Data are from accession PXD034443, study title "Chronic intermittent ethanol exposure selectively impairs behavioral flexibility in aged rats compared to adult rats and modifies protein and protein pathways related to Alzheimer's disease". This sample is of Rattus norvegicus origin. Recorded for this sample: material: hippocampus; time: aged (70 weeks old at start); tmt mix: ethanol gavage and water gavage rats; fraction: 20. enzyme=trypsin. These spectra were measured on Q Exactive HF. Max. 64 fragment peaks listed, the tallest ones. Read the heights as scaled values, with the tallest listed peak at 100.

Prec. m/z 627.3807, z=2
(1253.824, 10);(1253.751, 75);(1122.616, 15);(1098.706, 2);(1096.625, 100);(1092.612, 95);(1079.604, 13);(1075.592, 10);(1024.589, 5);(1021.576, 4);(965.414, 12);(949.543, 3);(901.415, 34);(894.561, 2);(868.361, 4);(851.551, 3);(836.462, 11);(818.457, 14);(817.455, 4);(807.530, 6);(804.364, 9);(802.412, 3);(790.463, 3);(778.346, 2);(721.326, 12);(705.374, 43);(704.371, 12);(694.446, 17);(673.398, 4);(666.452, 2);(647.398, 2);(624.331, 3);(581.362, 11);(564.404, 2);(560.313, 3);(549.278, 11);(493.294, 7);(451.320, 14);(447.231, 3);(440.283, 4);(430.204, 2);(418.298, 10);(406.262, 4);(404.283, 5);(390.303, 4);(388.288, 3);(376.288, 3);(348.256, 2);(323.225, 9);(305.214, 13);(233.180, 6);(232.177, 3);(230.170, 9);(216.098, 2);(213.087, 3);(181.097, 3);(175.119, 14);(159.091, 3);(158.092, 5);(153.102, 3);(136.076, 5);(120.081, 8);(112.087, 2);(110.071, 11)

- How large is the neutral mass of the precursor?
  Mass (neutral) 1252.747 Da, computed as (m/z − 1.00728) × 2.

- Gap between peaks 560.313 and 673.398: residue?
  The match is leucine or isoleucine (L/I): gap 113.085, residue mass 113.084.

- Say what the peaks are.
  112.087  immonium R-NH3
136.076  immonium Y
158.092  y1-NH3+
175.119  y1+
305.214  cleaved tag
390.303  a1+
418.298  b1+
430.204  y4-NH3+
447.231  y4+
560.313  y5+
581.362  b2+
666.452  a3+
673.398  y6+
694.446  b3+
807.530  b4+
818.457  y7-H2O+
836.462  y7+
894.561  b5+
1253.751  precursor+

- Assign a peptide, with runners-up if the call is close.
  - [TMTpro]-LYLISQGR (secure, 99%)

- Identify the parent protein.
  Focadhesin (Focad, F1LU27), residues 1584 to 1591.

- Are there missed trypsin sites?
  Missed cleavages: none.

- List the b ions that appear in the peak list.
  b1, b2, b3, b4 and b5.

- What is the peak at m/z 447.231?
  That's y4+ at m/z 447.231, in other words the last 4 residues (SQGR), charge 1+.